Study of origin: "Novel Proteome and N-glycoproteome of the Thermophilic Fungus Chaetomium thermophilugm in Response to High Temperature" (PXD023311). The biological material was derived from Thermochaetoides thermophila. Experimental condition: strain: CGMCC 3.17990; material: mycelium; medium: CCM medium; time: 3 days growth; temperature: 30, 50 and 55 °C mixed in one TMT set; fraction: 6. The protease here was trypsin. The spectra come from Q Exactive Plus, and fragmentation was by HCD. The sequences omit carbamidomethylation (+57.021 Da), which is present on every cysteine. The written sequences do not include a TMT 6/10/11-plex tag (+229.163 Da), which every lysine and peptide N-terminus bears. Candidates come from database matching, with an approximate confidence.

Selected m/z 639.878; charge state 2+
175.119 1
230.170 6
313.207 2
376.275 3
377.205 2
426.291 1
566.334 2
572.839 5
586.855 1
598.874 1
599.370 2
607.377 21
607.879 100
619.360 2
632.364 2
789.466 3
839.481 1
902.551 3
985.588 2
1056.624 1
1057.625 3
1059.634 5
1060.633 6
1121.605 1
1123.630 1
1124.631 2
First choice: M(ox)LGLNEK, 90%
Molecular formula: C50[13C]8H101N11[15N]2O16S
Protein's organism: Chaetomium thermophilum
Observed mass: 1277.741 Da
Stretches of unproven order: G3-L4, N5-E6
Fragment assignments:
  230.170 tag ion
  376.275 y1
  377.205 b1
  426.291 b2-CH4SO
  607.879 p-CH4SO^2
  619.360 y3
  789.466 y5
  839.481 b6-CH4SO
  902.551 y6